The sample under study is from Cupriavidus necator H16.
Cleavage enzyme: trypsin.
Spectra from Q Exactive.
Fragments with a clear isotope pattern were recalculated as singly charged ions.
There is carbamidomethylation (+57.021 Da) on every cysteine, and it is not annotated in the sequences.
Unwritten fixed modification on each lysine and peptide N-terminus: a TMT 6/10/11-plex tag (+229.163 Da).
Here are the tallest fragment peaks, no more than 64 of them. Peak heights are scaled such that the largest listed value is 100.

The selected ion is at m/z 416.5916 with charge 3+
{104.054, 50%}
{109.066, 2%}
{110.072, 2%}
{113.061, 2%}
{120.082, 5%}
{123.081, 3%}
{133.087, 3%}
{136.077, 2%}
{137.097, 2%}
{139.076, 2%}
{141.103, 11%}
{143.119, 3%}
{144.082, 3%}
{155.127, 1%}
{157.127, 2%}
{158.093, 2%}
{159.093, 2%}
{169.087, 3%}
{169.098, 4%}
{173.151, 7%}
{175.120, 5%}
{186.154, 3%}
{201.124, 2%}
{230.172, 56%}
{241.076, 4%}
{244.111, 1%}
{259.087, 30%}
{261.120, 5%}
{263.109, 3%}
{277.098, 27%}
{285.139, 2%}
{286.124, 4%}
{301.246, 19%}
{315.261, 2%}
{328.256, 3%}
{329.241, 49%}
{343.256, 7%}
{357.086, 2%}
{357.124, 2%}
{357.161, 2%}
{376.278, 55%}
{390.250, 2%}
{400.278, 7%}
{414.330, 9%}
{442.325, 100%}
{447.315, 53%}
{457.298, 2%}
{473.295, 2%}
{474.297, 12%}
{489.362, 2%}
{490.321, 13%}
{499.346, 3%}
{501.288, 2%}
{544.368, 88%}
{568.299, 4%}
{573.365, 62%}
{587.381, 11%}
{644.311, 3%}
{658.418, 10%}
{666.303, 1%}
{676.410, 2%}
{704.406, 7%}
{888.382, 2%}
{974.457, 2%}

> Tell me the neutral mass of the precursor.
In daltons, 1246.753, from (m/z − 1.00728) × 3.

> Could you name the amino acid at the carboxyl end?
Lysine [K].

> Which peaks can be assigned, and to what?
442.33 b2+
544.37 y3+
573.37 b3+
230.17 tag ion
376.28 y1+
447.32 y2+
104.05 imm. M
329.24 b1+
301.25 a1+
141.10 int. PA-CO
414.33 a2+
704.41 b4+
169.10 int. PA
676.41 a4+

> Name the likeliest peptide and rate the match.
VLMMPAK
ID confidence: 99%

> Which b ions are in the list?
b1, b2, b3 and b4.

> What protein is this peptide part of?
Small ribosomal subunit protein uS5 (rpsE, Q0K636), residues 100 to 106.

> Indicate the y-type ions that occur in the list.
y1, y2 and y3.

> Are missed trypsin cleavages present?
The peptide contains none.